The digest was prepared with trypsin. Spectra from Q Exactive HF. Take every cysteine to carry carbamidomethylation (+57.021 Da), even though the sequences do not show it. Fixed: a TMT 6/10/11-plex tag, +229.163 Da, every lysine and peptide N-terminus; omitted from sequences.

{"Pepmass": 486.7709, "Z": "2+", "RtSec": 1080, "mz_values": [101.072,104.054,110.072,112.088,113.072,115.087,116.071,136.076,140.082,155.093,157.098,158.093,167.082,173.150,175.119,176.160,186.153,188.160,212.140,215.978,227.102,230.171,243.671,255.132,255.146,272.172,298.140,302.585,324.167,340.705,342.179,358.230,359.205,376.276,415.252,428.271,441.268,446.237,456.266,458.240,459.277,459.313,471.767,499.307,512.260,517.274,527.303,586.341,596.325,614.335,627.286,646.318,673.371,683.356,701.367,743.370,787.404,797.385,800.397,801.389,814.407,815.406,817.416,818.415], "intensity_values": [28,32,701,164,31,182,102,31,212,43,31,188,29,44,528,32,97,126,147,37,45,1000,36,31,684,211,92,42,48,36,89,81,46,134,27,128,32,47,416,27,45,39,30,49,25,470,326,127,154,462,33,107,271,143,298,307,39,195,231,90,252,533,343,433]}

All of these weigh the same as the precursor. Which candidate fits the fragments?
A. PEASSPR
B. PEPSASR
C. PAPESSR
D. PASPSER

Answer: A (PEASSPR). Matched b and y ions: 10 for A, 4 for B, 2 for C and 2 for D.

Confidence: 0.99
Labelled peaks: 112.088 is Imm-R-NH3 | 158.093 is y1-NH3 | 175.119 is y1 | 230.171 is intact tag | 255.146 is y2-NH3 | 272.172 is y2 | 342.179 is y3-NH3 | 359.205 is y3 | 428.271 is a2 | 446.237 is y4 | 456.266 is b2 | 499.307 is a3 | 517.274 is y5 | 527.303 is b3 | 586.341 is a4 | 596.325 is b4-H2O | 614.335 is b4 | 646.318 is y6 | 673.371 is a5 | 683.356 is b5-H2O | 701.367 is b5